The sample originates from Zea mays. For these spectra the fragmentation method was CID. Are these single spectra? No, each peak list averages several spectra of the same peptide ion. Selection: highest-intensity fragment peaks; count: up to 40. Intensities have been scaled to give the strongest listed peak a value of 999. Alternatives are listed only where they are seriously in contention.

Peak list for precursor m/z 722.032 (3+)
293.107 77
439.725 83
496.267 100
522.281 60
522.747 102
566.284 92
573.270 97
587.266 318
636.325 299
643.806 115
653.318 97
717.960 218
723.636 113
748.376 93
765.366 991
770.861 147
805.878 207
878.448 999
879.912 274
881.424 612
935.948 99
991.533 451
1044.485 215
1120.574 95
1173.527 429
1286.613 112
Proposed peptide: VSHIESLDYEIIENDLFK (confidence 99%)
Elemental formula: C98H150N22O33
Monoisotopic mass: 2163.0736 Da
Intensity explained: 82%
Cleavages seen: 10 of 17
Residues whose order the peaks leave open: V1-E5, L7-D8, D15-L16, F17-K18
Interpreted peaks: 522.281 is y4, 636.325 is y5, 765.366 is y6, 878.448 is y7, 439.725 is y7²⁺, 991.533 is y8, 496.267 is y8²⁺, 1120.574 is y9, 566.284 is b5, 653.318 is b6, 881.424 is b8, 1044.485 is b9, 522.747 is b9²⁺, 1173.527 is b10, 587.266 is b10²⁺, 1286.613 is b11, 643.806 is b11²⁺, 935.948 is b16²⁺, 293.107 is int(YE)